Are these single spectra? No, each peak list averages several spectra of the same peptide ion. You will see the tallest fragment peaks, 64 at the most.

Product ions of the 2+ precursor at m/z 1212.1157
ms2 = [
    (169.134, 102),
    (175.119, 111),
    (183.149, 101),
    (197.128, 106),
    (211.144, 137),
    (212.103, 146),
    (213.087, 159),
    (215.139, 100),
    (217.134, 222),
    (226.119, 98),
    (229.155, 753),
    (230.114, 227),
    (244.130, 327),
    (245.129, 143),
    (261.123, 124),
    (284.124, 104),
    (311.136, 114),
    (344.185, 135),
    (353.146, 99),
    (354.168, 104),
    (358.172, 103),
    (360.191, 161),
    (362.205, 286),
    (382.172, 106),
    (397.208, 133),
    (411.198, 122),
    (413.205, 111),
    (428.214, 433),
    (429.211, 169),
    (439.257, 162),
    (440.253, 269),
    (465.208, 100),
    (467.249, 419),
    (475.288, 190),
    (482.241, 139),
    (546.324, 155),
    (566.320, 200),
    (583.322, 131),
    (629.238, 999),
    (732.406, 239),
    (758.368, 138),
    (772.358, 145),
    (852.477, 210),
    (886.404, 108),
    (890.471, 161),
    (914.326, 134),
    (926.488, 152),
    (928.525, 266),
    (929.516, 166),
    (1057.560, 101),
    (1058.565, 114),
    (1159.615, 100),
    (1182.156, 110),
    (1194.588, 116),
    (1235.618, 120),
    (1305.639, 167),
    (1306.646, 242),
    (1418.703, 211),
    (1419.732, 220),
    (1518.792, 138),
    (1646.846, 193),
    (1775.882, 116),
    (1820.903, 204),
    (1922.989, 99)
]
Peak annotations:
mz,ion
362.205,y4
475.288,y5 +I
546.324,y6 +A
732.406,y7 +W
928.525,y9 +PV
1057.560,y10 +E
230.114,b2 +TQ
358.172,b4 +GA
429.211,b5 +A
212.103,b2-H2O
213.087,b2-NH3
411.198,b5-H2O
482.241,b6-H2O
886.404,b10-H2O
929.516,y9 M+1
1058.565,y10 M+1
ID: TQGAAAFEGAVIAY[+15.9949]EPVWAIGTGK
Est. probability: 0.90
PTMs: oxidation on Y14 | Calculated monoisotopic mass: 2422.2169 Da | Matched intensity: 23% | Source protein: Triosephosphate isomerase (tpiA, P0A858) | Taxon: Escherichia coli

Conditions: The sample was obtained from Escherichia coli. Dissociation method: HCD.